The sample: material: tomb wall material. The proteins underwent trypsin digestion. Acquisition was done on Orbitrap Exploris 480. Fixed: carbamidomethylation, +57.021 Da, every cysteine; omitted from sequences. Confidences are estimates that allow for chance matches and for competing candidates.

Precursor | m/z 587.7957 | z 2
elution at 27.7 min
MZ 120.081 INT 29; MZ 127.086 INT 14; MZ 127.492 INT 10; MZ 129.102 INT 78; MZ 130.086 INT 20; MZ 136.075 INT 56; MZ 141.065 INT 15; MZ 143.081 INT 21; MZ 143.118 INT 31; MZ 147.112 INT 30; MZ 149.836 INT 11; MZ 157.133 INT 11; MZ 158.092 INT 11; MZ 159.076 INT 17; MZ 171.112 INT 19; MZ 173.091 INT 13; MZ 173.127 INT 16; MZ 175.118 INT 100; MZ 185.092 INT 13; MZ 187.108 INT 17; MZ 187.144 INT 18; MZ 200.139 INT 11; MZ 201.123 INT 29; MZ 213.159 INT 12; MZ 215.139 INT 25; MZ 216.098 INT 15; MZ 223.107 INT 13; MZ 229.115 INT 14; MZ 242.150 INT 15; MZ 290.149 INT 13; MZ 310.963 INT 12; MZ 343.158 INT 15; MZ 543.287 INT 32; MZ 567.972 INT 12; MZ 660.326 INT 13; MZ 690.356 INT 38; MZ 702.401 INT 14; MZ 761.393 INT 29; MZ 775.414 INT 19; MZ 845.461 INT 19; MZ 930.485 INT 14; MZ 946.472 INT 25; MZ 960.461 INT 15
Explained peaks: 175.118 is y1 | 290.149 is y2 | 543.287 is y5 | 690.356 is y6 | 761.393 is y7 | 946.472 is y9 | 229.115 is b2 | 343.158 is b3 | 158.092 is y1-NH3 | 201.123 is a2 | 120.081 is imm F
Rank 1: VENAAFGPVDR, 99%
Calculated mass: 1173.5778 Da
Error: -0.8 ppm
Matched intensity: 35%
Observed mass: 1173.577 Da